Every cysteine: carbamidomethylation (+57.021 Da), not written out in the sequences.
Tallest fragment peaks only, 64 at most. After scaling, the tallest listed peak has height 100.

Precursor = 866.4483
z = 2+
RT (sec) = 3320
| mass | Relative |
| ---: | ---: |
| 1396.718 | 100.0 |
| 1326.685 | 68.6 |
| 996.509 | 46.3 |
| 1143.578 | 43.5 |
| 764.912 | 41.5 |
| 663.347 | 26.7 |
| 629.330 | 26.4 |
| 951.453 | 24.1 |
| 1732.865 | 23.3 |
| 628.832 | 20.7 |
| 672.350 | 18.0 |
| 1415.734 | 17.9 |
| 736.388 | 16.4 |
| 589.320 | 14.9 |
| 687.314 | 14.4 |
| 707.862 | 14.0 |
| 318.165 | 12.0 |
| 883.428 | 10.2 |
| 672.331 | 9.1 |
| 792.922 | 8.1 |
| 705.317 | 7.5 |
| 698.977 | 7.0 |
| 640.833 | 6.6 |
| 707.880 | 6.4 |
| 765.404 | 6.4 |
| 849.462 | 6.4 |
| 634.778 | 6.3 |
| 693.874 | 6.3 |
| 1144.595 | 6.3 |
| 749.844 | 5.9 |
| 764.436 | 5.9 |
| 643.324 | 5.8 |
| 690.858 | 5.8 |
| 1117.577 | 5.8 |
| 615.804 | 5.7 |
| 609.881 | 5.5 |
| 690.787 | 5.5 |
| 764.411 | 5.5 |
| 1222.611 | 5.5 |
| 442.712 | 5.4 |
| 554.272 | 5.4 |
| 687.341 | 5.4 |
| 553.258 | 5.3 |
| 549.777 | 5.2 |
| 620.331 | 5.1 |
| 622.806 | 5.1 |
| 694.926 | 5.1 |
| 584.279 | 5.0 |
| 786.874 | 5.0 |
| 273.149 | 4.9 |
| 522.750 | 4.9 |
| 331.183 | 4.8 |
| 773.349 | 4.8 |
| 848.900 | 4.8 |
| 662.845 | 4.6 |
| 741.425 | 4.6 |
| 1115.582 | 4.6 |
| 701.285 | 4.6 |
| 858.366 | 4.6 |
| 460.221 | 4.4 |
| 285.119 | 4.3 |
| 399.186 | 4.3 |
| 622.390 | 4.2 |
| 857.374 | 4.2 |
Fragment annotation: 318.17 y3+ +LGE, 589.32 y6+ +LSA, 736.39 y7+ +F, 849.46 y8+ +L, 883.43 b8+, 996.51 b9+ +L, 1143.58 b10+ +F, 628.83 b11++ +L, 672.35 b12++ +S, 707.86 b13++ +A, 764.41 b14++ +L, 792.92 b15++ +G, 663.35 b12-H2O++, 1396.72 b13-H2O+, 1115.58 a10+, 629.33 b11++ M+1
Potential peptides:
1) REGDQTPVLFLSALGE (0.99)
PTMs: none
Monoisotopic mass: 1730.8839 Da
Bonds covered: 8 of 15
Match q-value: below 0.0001
Protein's organism: Caulobacter vibrioides
Precursor neutral mass: 1730.882 Da
Specificity: one end was not made by the enzyme
Residues whose order the peaks leave open: R1-V8

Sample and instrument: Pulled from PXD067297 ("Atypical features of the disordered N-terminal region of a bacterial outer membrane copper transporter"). Organism(s): Caulobacter vibrioides NA1000. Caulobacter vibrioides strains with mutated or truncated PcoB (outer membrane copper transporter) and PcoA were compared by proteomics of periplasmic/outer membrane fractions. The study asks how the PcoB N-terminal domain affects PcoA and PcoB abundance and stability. The peptides result from digestion with trypsin. Instrument used: timsTOF Pro.